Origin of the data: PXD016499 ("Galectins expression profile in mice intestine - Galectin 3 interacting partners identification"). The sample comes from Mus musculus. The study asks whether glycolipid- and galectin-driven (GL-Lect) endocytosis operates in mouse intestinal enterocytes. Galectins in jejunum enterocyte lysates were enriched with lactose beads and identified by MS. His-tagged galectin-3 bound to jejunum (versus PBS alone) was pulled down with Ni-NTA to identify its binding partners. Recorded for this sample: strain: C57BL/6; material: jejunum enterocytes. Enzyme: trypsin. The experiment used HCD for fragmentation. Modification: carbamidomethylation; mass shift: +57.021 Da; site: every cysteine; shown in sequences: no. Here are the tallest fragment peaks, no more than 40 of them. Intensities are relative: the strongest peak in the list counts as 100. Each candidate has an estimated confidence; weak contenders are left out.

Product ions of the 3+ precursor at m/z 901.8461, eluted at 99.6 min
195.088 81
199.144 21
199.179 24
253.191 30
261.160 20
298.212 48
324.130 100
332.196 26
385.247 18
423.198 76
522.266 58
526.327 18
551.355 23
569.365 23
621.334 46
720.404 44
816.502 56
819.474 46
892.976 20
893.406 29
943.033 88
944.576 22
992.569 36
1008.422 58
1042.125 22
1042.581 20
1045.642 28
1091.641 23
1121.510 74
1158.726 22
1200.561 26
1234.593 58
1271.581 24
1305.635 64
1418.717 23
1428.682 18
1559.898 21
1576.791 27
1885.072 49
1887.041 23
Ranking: {"GHEVVVVVPEVSWQLTKPLNFVVK": "secure, 99%"}
Calculated monoisotopic mass: 2702.5160 Da
Protein: UDP-glucuronosyltransferase 1A7 (Ugt1a7, Q6ZQM8)
Taxon: Mus musculus
Neutral mass: 2702.516 Da
Residues the ladder does not order: G1-H2, P9-V11, S12-Q14, T16-K17, P18-K24
Ion assignments: b(2) at 195.088 | int. VV at 199.144 | int. VVV at 298.212 | b(3) at 324.130 | b(4) at 423.198 | b(5) at 522.266 | b(6) at 621.334 | b(7) at 720.404 | y(7) at 816.502 | b(8) at 819.474 | y(16)++ at 943.033 | y(17)++ at 992.569 | y(9) at 1045.642 | y(19)++ at 1091.641 | y(10) at 1158.726 | y(13) at 1559.898 | y(16) at 1885.072
Further peaks fit a co-eluting peptide: ILGTLALIDQSETDWK/2 at m/z 901.98, with b(4) at 385.247 | b(6) at 569.365 | y(7) at 893.406 | y(8) at 1008.422 | y(9) at 1121.510 | y(10) at 1234.593 | y(11) at 1305.635 | y(12) at 1418.717 | y(14) at 1576.791